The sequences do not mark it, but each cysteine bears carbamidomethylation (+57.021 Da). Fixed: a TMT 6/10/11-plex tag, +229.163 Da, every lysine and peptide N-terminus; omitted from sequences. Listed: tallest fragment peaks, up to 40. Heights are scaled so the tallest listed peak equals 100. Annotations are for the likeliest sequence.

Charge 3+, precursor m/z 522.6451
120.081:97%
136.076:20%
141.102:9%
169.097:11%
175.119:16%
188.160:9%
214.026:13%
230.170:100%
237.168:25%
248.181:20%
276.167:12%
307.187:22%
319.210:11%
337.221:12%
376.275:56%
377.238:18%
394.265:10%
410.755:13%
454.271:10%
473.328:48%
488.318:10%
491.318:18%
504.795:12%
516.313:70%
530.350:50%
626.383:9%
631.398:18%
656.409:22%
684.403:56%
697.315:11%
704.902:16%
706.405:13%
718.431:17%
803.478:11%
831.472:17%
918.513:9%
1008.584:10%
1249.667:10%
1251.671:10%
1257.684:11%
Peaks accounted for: 120.081 = Imm-F, 141.102 = internal PA-CO, 169.097 = internal PA, 230.170 = cleaved tag, 237.168 = y2++, 307.187 = b3-NH3++, 376.275 = y1+, 377.238 = b1+, 473.328 = y2+, 516.313 = b2-NH3+, 530.350 = y3+, 631.398 = y4+, 684.403 = b4-NH3+, 718.431 = y5+, 831.472 = b5-NH3+
Proposed sequence: FRPAFSTGPK 99%
Modifications: only the fixed ones; Formula: C68[13C]8H118N16[15N]2O17; Calculated monoisotopic mass: 1564.9131 Da

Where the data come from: The specimen is from Mus musculus. Experimental condition: run type: fraction series; material: hippocampus; time: 12 months of age; extract: RIPA-insoluble fraction (8 M urea, 2% SDS); tmt mix: wild type and N40K transgenic; fraction: 33. The proteins underwent trypsin digestion. Instrument and fragmentation method: Q Exactive HF, HCD.